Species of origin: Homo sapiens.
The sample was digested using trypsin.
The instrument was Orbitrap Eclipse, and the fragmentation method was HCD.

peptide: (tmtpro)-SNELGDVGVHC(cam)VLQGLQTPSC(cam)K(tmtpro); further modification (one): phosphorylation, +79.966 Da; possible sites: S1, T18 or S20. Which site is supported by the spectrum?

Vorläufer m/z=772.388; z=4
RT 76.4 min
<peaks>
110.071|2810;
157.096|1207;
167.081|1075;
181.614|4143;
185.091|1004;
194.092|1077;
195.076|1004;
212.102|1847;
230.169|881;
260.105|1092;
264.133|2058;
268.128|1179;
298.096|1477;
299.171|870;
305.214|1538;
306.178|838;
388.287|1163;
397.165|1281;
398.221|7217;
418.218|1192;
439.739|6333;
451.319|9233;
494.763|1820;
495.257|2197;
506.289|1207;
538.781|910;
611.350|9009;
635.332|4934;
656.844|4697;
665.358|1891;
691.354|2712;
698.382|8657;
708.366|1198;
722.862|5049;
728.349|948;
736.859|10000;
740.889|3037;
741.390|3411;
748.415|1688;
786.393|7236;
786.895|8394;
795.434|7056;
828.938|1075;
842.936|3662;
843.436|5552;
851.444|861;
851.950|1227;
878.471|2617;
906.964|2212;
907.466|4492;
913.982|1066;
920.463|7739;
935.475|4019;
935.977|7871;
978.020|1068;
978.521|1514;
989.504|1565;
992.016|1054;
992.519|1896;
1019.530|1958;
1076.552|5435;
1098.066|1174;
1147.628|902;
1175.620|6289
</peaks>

The assignment to T18 agrees with y4++ at 398.221, y3+ at 698.382 and y4+ at 795.434, while the assignment to S20 does not. For b11++ at 736.859, b12++ at 786.393 and b6+ at 920.463, T18 gives a match and placement on S1 gives none. T18 bears the modification, and the peptide is (tmtpro)-SNELGDVGVHC(cam)VLQGLQT(ph)PSC(cam)K(tmtpro).

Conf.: very high
Peak labels: H immonium (110.071); internal VG (157.096); internal PS-H2O (167.081); internal PS (185.091); internal C(cam)V (260.105); internal HC(cam) (298.096); internal LQG (299.171); intact tag (305.214); y2++ (306.178); internal VHC(cam) (397.165); y4++ (398.221); y5-H3PO4++ (439.739); y1+ (451.319); b2+ (506.289); y2+ (611.350); b3+ (635.332); b10++ (656.844); y3+ (698.382); b11-NH3++ (728.349); b11++ (736.859); b4+ (748.415); b12++ (786.393); b12++ iso1 (786.895); y4+ (795.434); b13++ (842.936); b13++ iso1 (843.436); y5-H3PO4+ (878.471); b14++ (906.964); y13-H3PO4++ (907.466); b6+ (920.463); b15++ (935.475); b15++ iso1 (935.977); b16++ (992.016); b16++ iso1 (992.519); b7+ (1019.530); b8+ (1076.552); a9+ (1147.628); b9+ (1175.620)